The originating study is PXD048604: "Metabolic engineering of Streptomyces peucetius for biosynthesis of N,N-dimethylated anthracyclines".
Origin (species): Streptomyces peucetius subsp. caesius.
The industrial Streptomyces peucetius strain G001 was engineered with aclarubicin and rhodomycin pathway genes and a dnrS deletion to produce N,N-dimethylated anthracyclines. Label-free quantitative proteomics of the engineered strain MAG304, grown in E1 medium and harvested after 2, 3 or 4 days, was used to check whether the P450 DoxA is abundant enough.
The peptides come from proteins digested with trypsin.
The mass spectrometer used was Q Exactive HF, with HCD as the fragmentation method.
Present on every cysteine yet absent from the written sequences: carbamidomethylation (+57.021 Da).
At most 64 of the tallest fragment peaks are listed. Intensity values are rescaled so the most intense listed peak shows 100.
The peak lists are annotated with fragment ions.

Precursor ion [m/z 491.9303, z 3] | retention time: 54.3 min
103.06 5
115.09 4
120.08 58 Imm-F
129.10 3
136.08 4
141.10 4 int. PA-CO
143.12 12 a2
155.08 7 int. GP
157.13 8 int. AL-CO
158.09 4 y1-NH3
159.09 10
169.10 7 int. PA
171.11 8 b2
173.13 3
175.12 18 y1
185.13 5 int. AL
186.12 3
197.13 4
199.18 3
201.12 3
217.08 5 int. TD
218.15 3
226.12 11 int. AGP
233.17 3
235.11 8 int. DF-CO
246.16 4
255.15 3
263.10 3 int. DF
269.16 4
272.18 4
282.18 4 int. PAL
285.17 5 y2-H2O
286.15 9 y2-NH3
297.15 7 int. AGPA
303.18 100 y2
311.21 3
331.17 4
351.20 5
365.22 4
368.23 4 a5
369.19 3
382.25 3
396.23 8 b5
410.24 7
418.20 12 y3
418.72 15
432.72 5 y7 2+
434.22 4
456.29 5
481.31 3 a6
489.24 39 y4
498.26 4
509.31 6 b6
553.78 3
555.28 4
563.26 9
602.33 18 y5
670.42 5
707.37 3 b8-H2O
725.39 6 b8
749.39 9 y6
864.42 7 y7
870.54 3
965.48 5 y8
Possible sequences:
#1 VAGPALTDFLADQR 0.99
Calculated mass: 1472.7623 Da | Error: +4.6 ppm | Intensity explained: 74% | Backbone bonds with an ion: 10 of 13 | Protein match: Amino acid adenylation domain-containing protein (OGH68_30815, A0ABY6IFC3) | Location: 3942-3955 | Species: Streptomyces peucetius | Precursor neutral mass: 1472.769 Da